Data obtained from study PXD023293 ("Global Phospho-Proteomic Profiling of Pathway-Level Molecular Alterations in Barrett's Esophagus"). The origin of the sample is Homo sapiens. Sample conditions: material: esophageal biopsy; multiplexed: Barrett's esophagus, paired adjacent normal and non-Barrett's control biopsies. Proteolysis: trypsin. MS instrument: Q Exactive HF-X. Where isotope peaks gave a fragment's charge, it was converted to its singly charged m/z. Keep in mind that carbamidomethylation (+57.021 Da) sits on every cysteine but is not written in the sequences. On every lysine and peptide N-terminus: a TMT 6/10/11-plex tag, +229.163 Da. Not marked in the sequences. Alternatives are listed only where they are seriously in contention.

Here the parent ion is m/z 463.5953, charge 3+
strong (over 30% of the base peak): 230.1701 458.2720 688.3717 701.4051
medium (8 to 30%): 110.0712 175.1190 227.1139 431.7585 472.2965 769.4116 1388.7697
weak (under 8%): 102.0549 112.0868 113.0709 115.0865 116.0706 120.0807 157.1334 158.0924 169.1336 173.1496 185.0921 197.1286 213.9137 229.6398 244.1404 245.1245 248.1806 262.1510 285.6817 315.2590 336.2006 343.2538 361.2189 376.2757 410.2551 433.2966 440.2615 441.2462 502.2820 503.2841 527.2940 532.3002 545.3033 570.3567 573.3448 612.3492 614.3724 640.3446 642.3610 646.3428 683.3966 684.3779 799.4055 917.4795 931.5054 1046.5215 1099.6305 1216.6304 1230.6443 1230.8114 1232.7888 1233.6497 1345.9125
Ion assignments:
immonium E 102.0549
immonium R-NH3 112.0868
y1-NH3 158.0924
int(PV-CO) 169.1336
y1 175.1190
int(PV) 197.1286
y4^2+ 229.6398
tag ion 230.1701
y2-H2O 244.1404
y2-NH3 245.1245
y2 262.1510
a1 315.2590
b1 343.2538
y3 361.2189
y4-H2O 440.2615
y4-NH3 441.2462
y4 458.2720
b2 472.2965
b3 573.3448
y5 614.3724
y6-H2O 683.3966
y6-NH3 684.3779
b4 688.3717
y6 701.4051
y7-NH3 799.4055
y8 917.4795
b6 931.5054
y9 1046.5215
parent 1388.7697
Interpretation: LETDSRPVSR
Est. probability: 99%
Could also be: -
Chemical formula: C55[13C]4H102N17[15N]O20
Mass error: +1.3 ppm
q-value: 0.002
Protein's organism: Homo sapiens
Measured neutral mass: 1387.764 Da
Order not fixed by the main ion series: none